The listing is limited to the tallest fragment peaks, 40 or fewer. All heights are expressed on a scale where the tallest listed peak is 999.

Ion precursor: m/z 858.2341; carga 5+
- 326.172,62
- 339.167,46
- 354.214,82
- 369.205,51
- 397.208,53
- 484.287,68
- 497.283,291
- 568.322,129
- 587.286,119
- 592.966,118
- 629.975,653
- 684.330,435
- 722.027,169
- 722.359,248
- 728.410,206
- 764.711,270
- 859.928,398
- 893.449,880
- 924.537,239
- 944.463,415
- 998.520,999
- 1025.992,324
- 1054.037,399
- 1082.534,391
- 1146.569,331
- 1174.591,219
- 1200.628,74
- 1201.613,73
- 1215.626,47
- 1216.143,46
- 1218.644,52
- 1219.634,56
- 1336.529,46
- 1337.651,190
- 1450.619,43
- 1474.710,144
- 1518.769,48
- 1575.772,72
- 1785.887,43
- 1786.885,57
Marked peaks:
| m/z | ion |
|---|---|
| 998.520 | y17++ |
| 893.449 | y15++ |
| 629.975 | b15+++ |
| 684.330 | b16+++ |
| 944.463 | b15++ |
| 1054.037 | y18-NH3++ |
| 1082.534 | b17++ |
| 1146.569 | b18++ |
| 1025.992 | b16++ |
| 764.711 | b18+++ |
| 722.359 | b17+++ iso1 |
| 1174.591 | y10+ |
| 1337.651 | y11+ |
| 722.027 | b17+++ |
| 1474.710 | y12+ |
| 587.286 | b14+++ |
| 1200.628 | y20++ |
| 1575.772 | y13+ |
| 484.287 | b4+ |
| 1786.885 | y15+ iso1 |
| 369.205 | y3+ |
| 1785.887 | y15+ |
Plausible peptides:
- LRVDFADTEHRYQQQYLQPLPLTHYELVTDTFGHR (confidence 90%)
Modified residues: none; Chemical formula: C194H288N54O57; Theoretical neutral mass: 4286.1297 Da; Error: +1.0 ppm; Matched intensity: 76%; Bond coverage: 12 of 34; Protein match: RNA-binding protein 15 (Rbm15, Q0VBL3); Protein positions: 521-555; Species: Mus musculus; Neutral mass: 4286.134 Da

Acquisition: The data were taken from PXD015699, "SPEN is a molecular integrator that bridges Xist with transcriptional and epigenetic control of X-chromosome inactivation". The sample derives from Mus musculus. Nuclear extracts from 50 million cells, sonication and Benzonase digestion, overnight GFP-trap magnetic agarose immunoprecipitation, five washes. Recorded for this sample: material: nuclear extract; extract: GFP-trap immunoprecipitate. enzyme=trypsin. The instrument was Q Exactive HF-X, and the fragmentation method was HCD.